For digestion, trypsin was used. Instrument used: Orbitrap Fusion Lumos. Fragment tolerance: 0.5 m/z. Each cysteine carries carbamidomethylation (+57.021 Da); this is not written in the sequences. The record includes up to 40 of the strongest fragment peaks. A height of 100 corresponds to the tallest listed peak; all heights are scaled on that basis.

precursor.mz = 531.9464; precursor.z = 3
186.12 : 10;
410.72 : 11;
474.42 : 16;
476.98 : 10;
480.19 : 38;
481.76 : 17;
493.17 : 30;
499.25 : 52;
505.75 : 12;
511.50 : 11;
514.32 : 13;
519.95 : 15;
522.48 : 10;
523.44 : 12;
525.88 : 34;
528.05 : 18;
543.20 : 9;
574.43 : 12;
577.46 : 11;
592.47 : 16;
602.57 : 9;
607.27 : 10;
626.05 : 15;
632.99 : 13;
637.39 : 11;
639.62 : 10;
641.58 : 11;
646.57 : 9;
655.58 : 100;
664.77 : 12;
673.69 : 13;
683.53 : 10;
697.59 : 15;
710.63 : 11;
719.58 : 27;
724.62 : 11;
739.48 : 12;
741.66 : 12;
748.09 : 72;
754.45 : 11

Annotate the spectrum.
519.95	y8++
577.46	y9++ +D
655.58	y11++ +GV
719.58	y12++ +K
480.19	y12+++
748.09	y13++ +G
499.25	y13+++
528.05	b10++
592.47	b11++ +E
673.69	b12++ +Y
724.62	b13++ +T
525.88	parent-H2O+++

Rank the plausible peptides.
VGKGVDRVQDEYTK
Confidence: 0.99

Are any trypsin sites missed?
2; cleavage was missed after K3 and R7.